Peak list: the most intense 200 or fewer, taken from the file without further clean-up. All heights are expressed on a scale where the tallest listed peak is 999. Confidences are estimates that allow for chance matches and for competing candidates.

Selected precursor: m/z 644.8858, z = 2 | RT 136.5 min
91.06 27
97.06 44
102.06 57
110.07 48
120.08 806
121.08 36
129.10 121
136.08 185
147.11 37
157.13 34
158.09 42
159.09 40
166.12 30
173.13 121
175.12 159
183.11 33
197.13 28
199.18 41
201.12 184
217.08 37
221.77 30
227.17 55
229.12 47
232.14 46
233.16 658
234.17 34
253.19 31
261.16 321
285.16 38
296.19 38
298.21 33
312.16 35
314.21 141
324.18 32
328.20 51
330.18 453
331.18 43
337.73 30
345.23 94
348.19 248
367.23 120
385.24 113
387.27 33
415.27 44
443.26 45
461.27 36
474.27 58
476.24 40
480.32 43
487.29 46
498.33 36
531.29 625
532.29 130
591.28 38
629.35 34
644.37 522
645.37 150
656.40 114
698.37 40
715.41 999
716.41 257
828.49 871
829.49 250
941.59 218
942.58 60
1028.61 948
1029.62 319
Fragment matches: 175.12 = y1+; 232.14 = y2+; 345.23 = y3+; 474.27 = y4+; 531.29 = y5+; 715.41 = y7+; 828.49 = y8+; 1028.61 = y10+; 261.16 = b2+; 348.19 = b3+; 461.27 = b4+; 158.09 = y1-NH3+; 328.20 = y3-NH3+; 330.18 = b3-H2O+; 443.26 = b4-H2O+; 233.16 = a2+; 173.13 = internal SL-CO; 183.11 = internal SL-H2O; 199.18 = internal LL-CO; 201.12 = internal SL; 227.17 = internal LL; 296.19 = internal SLL-H2O; 298.21 = internal LLA; 314.21 = internal SLL; 385.24 = internal SLLA; 102.06 = immonium E; 120.08 = immonium F; 121.08 = immonium F isotope; 234.17 = a2+ isotope; 331.18 = b3-H2O+ isotope; 532.29 = y5+ isotope; 716.41 = y7+ isotope; 829.49 = y8+ isotope; 1029.62 = y10+ isotope
Shortlist:
1) LFSLLALGEIGR	very strong
Matched intensity: 78%
Order not fixed by the main ion series: L1-F2, A6-L7

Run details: Derived from Mytilus edulis. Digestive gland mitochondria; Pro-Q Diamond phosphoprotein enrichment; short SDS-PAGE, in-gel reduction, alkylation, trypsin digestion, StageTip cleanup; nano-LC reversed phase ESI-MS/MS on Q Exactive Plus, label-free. Conditions of this sample: material: digestive gland mitochondria; extract: phosphoprotein enrichment; treatment: normoxic control. The digesting enzyme was trypsin.